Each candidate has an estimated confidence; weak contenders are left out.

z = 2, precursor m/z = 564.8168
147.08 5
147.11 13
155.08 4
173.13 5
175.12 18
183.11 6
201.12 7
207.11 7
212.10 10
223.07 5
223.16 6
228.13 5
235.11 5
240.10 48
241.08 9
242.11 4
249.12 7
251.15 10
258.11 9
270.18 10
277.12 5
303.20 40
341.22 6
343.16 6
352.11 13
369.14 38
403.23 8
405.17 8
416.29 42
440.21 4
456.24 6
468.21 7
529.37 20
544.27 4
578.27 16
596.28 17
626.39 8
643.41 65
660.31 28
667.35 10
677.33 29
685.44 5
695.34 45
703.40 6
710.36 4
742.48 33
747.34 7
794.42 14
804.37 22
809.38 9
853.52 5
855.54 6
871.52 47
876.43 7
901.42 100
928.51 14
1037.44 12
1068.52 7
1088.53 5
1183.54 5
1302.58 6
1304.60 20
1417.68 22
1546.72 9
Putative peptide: EQEVNILK[Formyl]K
Posterior probability: 0.85
Calculated mass: 1127.6186 Da
Bonds covered: 7 of 8
From protein: Myosin-9 (MYH9, P35579)
Protein positions: 1166-1174
Protein's organism: Homo sapiens
Labelled peaks: y1 at 147.11 | NI internal at 228.13 | b2-H2O at 240.10 | b2-NH3 at 241.08 | b2 at 258.11 | LK[Formyl] internal at 270.18 | y2 at 303.20 | NIL internal at 341.22 | EVN internal at 343.16 | b3-H2O at 369.14 | y3 at 416.29 | b4-H2O at 468.21 | y4 at 529.37 | y5-NH3 at 626.39 | y5 at 643.41 | y6 at 742.48 | y7 at 871.52

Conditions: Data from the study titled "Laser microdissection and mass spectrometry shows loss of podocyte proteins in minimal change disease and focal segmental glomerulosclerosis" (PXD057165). Sampled organism(s): Homo sapiens. Conditions of this sample: material: kidney glomeruli (laser-microdissected, FFPE biopsy); clinical group: membranous nephropathy. Proteolysis was carried out with trypsin. Spectra from Q Exactive.